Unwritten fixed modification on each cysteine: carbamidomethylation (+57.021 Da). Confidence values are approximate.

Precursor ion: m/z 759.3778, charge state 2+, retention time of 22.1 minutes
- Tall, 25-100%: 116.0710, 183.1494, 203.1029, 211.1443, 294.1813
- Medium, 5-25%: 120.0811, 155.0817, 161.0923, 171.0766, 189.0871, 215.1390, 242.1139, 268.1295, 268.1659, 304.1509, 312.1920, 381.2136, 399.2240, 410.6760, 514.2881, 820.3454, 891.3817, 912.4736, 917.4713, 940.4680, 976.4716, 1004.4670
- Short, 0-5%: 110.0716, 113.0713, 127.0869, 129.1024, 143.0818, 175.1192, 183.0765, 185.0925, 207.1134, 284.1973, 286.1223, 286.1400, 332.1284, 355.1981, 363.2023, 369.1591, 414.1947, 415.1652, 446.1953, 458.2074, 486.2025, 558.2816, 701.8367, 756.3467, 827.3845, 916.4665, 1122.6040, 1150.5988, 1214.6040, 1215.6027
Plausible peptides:
1) RICQM[+15.9949]DAIPITSP | high, 99%
Mods: oxidation on M5; Chemical formula: C63H108N18O21S2; Backbone bonds with an ion: 7 of 12; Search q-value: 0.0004; Order not shown by the fragments: R1-Q4, M5-D6, P9-I10
Fragment annotation:
116.0710: y1
161.0923: int(TS-CO)
171.0766: int(TS-H2O)
183.1494: int(IP-CO)
185.0925: y2-H2O
189.0871: int(TS)
203.1029: y2
211.1443: int(IP)
215.1390: int(IT)
286.1400: y3-H2O
294.1813: int(PIT-H2O)
304.1509: y3
312.1920: int(PIT)
399.2240: y4-H2O
410.6760: b6++
446.1953: b7++
514.2881: y5
558.2816: b4
756.3467: b6-CH4SO
820.3454: b6
827.3845: b7-CH4SO
891.3817: b7
940.4680: b8-CH4SO
976.4716: a8
1004.4670: b8
1150.5988: b10-CH4SO
1214.6040: b10

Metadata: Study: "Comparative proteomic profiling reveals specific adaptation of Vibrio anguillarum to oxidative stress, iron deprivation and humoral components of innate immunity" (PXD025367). Sample details: organism: Vibrio anguillarum. Proteins were cut into peptides with trypsin. MS2 spectra: HCD, acquired on Q Exactive.